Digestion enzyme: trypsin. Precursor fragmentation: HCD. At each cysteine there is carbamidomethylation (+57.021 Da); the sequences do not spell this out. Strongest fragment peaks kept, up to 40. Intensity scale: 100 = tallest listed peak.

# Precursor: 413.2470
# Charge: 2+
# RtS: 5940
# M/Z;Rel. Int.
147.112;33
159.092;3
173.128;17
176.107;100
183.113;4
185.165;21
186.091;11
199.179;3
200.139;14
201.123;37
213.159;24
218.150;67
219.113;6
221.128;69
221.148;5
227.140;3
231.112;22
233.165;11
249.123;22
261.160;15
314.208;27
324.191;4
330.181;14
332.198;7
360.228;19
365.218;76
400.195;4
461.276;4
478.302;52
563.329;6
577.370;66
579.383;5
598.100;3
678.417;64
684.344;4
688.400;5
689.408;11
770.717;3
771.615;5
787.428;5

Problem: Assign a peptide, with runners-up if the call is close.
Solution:
#1 FTVLFAK [99%]

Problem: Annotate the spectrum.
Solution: {"y1+": 147.112, "internal VL-CO": 185.165, "y2-H2O+": 200.139, "y2-NH3+": 201.123, "internal VL": 213.159, "y2+": 218.150, "internal FA": 219.113, "a2+": 221.128, "b2-H2O+": 231.112, "internal LF-CO": 233.165, "b2+": 249.123, "internal LF": 261.160, "internal TVL": 314.208, "b3-H2O+": 330.181, "internal LFA": 332.198, "internal VLF": 360.228, "y3+": 365.218, "b4+": 461.276, "y4+": 478.302, "y5+": 577.370, "y6+": 678.417}

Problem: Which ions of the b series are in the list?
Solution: b2 and b4.

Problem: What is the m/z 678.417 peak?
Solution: Peak m/z 678.417 -> y6+: the last 6 residues (TVLFAK), charge 1+.

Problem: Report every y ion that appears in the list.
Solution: y1, y2, y3, y4, y5 and y6.